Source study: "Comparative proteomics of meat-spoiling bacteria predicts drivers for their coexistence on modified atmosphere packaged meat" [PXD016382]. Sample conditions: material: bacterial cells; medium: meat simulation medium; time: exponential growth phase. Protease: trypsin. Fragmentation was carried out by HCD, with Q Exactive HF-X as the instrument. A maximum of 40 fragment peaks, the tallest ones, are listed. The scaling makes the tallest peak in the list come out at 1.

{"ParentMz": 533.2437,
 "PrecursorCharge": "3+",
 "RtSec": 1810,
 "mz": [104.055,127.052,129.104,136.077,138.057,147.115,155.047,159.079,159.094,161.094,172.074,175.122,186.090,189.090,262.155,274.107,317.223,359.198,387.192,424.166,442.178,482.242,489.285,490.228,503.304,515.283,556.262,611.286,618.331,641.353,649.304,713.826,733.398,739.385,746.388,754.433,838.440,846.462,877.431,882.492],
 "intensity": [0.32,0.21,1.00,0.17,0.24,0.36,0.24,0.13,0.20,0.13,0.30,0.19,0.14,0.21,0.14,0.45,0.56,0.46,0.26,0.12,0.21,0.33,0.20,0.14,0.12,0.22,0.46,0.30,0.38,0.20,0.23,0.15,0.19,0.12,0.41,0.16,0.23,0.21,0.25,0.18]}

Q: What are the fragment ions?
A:
ion	m/z
immonium Y	136.077
b(2)-NH3	155.047
immonium W	159.094
b(2)	172.074
y(1)	175.122
int(EGS)	274.107
int(EEK)	387.192
y(4)	482.242
y(9)++	556.262
y(5)	611.286
y(10)++	649.304
y(11)++	713.826
y(6)	739.385

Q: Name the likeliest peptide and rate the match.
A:
#1 GNEWNEEKEGSYR 99%